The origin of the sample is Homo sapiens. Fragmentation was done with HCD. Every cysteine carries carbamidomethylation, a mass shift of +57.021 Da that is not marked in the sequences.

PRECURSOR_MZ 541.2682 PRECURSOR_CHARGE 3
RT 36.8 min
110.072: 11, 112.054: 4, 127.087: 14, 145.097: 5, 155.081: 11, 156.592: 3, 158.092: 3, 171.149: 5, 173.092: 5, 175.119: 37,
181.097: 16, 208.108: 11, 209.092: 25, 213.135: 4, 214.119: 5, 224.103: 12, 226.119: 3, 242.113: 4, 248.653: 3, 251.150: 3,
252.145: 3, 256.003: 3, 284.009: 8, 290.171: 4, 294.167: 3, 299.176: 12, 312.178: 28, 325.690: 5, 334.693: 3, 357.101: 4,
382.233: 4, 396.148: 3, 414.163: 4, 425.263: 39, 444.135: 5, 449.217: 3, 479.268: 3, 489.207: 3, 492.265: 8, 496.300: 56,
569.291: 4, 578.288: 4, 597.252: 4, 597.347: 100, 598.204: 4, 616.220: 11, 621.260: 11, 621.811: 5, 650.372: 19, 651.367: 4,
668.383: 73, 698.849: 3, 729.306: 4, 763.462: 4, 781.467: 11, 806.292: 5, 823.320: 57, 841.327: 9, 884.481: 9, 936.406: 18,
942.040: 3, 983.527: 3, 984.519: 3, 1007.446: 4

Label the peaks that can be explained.
110.07  immonium H
127.09  internal PG-CO
145.10  internal AT-CO
155.08  internal PG
156.59  y2^2
158.09  y1-NH3
173.09  internal AT
175.12  y1
208.11  b2-H2O
209.09  b2-NH3
213.14  y3^2
224.10  internal GPS-H2O
226.12  b2
242.11  internal GPS
248.65  y4^2
251.15  internal LH
290.17  y5-H2O^2
294.17  y2-H2O
299.18  y5^2
312.18  y2
325.69  y6-H2O^2
334.69  y6^2
382.23  y7-H2O^2
425.26  y3
449.22  b5-H2O
479.27  y4-NH3
492.27  y9^2
496.30  y4
569.29  y11-H2O^2
578.29  y11^2
597.35  y5
621.26  b7-H2O
621.81  y12^2
650.37  y6-H2O
668.38  y6
698.85  y14^2
763.46  y7-H2O
781.47  y7
823.32  b9-H2O
841.33  b9
936.41  b10-H2O
983.53  y9
1007.45  b11-H2O

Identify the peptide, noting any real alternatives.
QPGPSGDSDLATALHR 99%

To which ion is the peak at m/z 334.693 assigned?
The peak at m/z 334.693 is y6^2: the last 6 residues (ATALHR), charge 2+.

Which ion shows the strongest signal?
m/z: 597.347 | Ion: y5 | Description: the last 5 residues (TALHR), charge 1+

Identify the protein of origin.
Trafficking kinesin-binding protein 2 (TRAK2, O60296), residues 473 to 488.

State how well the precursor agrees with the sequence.
Calc. m/z 541.2691, error -1.7 ppm.